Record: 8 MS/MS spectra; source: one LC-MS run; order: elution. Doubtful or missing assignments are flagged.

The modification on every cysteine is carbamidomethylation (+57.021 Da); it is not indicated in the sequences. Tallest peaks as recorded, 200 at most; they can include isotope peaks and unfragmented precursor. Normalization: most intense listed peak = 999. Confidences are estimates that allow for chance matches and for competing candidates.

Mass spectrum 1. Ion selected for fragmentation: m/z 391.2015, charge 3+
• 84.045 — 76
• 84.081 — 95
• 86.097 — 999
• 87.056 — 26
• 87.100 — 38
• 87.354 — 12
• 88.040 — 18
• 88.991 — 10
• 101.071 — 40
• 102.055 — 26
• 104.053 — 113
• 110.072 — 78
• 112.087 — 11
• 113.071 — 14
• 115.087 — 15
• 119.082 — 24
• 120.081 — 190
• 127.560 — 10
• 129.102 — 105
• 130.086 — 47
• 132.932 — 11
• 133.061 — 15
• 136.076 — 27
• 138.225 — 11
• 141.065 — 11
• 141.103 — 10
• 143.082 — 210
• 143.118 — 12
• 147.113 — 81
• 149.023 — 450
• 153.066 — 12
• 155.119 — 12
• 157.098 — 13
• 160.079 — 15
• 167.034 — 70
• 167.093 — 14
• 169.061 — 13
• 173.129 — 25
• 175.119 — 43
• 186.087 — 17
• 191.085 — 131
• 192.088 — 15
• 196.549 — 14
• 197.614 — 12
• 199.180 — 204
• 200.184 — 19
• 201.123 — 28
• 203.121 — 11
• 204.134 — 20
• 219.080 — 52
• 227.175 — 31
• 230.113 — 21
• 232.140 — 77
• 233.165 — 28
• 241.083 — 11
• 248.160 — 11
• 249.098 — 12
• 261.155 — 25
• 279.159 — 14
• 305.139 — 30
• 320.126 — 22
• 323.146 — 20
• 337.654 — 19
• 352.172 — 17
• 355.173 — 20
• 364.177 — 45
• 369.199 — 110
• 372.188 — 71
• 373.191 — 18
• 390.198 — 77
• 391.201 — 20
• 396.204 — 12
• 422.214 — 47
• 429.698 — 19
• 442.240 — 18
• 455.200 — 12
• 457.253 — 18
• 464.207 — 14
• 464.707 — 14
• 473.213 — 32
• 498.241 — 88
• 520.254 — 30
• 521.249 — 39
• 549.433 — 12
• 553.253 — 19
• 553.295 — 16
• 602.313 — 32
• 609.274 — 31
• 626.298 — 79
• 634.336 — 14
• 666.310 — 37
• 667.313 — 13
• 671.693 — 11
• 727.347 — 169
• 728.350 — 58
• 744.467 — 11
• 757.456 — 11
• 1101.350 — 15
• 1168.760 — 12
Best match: LLSMTQEHGR (confidence 0.99)
Molecular formula: C48H82N16O16S
Precursor mass error: +1.0 ppm
Share of listed intensity explained: 55%
Fragment ions:
84.045	imm E-18
86.097	imm L/I
87.100	imm L/I isotope
101.071	imm Q
102.055	imm E
104.053	imm M
110.072	imm H
112.087	imm R-17
173.129	int. LS-28
175.119	y1
191.085	int. SM-28
192.088	int. SM-28 isotope
199.180	a2
200.184	a2 isotope
201.123	int. LS
219.080	int. SM
227.175	b2
230.113	int. TQ
232.140	y2
305.139	y5-17^2+
320.126	int. SMT
352.172	y3-17
355.173	y6-18^2+
364.177	y6^2+
369.199	y3
391.201	parent^3+
429.698	y7^2+
464.207	y8-18^2+
464.707	y8-18^2+ isotope
473.213	y8^2+
498.241	y4
609.274	y5-17
626.298	y5
727.347	y6
728.350	y6 isotope

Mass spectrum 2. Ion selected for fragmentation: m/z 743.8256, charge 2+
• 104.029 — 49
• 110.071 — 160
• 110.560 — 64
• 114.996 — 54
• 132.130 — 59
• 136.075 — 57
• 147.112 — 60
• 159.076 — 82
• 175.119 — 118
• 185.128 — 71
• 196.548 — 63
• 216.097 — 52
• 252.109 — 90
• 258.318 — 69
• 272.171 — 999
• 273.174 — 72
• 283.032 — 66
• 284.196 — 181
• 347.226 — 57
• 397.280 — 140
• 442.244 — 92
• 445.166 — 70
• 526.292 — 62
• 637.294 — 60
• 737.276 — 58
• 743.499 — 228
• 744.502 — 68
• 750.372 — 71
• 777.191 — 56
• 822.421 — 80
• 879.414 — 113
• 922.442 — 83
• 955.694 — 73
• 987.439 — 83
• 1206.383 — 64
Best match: TGGNDYEIYSDPR (confidence 0.99)
Molecular formula: C63H91N17O25
Precursor mass error: -0.4 ppm
Share of listed intensity explained: 46%
Fragment ions:
136.075	imm Y
159.076	b2
175.119	y1
216.097	b3
272.171	y2
273.174	y2 isotope
445.166	b5
637.294	y5
737.276	b7
750.372	y6
879.414	y7

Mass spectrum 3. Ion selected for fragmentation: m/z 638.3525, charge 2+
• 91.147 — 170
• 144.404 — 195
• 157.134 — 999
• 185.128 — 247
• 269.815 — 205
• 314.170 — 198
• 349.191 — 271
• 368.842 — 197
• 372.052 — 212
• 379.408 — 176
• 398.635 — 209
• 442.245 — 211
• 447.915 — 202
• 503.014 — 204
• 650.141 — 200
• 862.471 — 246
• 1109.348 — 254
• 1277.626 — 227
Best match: AITGASLAEIMAK (confidence 0.90)
Molecular formula: C55H98N14O18S
Precursor mass error: +0.0 ppm
Share of listed intensity explained: 42%
Fragment ions:
157.134	a2
185.128	b2
314.170	int. LAE
349.191	y3
862.471	y8

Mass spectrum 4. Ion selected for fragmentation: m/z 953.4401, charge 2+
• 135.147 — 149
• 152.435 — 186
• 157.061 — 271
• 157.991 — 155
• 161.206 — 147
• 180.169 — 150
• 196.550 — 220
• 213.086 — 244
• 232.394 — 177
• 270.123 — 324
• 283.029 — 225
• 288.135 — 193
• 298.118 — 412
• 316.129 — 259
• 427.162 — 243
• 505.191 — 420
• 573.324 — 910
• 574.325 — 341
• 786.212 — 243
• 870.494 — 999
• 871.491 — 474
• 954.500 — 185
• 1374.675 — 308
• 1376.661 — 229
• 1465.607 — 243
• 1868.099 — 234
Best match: EWESPDYEPSLPISEK (confidence 0.90)
Molecular formula: C86H124N18O31
Precursor mass error: -1.2 ppm
Share of listed intensity explained: 60%
Fragment ions:
213.086	int. PD
288.135	a2
298.118	b2-18
316.129	b2
427.162	b3-18
505.191	int. PDYE
573.324	y5
574.325	y5 isotope
870.494	y8
871.491	y8 isotope
1374.675	y12

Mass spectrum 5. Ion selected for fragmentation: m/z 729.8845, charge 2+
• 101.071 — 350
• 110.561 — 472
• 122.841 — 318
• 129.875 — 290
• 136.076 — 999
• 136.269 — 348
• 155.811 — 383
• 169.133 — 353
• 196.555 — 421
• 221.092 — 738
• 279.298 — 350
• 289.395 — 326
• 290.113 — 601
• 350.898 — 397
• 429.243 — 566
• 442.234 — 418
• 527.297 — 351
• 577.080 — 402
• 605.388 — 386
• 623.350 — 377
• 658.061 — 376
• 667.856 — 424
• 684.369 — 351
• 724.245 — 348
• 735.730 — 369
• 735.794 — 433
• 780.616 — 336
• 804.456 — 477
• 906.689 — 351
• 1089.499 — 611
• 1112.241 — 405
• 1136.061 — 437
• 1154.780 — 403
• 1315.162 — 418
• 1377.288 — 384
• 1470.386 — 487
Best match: YGSVFTVYLGPQK (confidence 0.90)
Molecular formula: C70H103N15O19
Precursor mass error: -0.7 ppm
Share of listed intensity explained: 24%
Fragment ions:
101.071	imm Q
136.076	imm Y
221.092	b2
290.113	b3-18
429.243	y4
804.456	y7

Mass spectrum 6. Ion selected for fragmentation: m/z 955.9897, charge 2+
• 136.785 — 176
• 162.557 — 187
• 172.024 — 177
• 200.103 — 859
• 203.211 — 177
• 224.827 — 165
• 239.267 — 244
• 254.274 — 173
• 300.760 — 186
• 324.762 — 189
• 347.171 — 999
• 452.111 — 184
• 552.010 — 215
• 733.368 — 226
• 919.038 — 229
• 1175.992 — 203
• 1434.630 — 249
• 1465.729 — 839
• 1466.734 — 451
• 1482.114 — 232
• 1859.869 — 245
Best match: AQFVPGYNLGGEGFDIVK (confidence 0.60)
Fragment ions:
200.103	b2
347.171	b3
733.368	y14^2+
1465.729	y14
1466.734	y14 isotope

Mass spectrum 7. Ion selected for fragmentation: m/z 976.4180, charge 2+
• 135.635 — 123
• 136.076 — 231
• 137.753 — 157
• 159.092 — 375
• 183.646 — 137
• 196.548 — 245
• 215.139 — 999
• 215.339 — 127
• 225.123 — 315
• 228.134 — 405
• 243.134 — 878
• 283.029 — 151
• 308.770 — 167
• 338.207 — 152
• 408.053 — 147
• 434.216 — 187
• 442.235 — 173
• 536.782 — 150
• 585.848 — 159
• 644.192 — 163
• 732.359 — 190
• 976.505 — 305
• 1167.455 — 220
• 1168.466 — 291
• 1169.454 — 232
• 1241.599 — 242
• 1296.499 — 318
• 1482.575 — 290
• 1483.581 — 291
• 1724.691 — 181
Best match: ELLNWECCDHASTFGL (confidence 0.90)
Molecular formula: C84H122N22O28S2
Precursor mass error: -1.3 ppm
Share of listed intensity explained: 57%
Fragment ions:
159.092	imm W
215.139	a2
225.123	b2-18
228.134	int. LN
243.134	b2
338.207	b3-18
1167.455	y10
1168.466	y10 isotope
1296.499	y11
1482.575	y12
1483.581	y12 isotope

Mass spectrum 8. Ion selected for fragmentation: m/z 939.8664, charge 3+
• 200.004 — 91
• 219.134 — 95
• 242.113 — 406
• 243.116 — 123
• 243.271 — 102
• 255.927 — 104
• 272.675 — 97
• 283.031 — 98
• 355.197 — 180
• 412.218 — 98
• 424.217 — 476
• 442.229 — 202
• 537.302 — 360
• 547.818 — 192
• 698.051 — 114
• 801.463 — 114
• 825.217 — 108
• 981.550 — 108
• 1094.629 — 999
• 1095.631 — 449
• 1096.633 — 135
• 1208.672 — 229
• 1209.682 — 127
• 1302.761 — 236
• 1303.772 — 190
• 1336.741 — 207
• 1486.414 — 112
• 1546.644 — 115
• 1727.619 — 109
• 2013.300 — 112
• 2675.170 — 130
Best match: (+42.01)-AQLSIVSGSVGLITLQNPPVNALSAAVR (confidence 0.90)
Molecular formula: C124H213N35O39
Precursor mass error: +0.5 ppm
Share of listed intensity explained: 68%
Fragment ions:
242.113	b2
243.116	b2 isotope
355.197	b3
424.217	b4-18
442.229	b4
537.302	b5-18
547.818	y11^2+
801.463	y8
1094.629	y11
1095.631	y11 isotope
1096.633	y11 2nd isotope
1208.672	y12
1209.682	y12 isotope
1336.741	y13

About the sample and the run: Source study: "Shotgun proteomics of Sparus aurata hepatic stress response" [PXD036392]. Sample from Sparus aurata. The peptides come from proteins digested with trypsin. Mass spectrometer used: Q Exactive.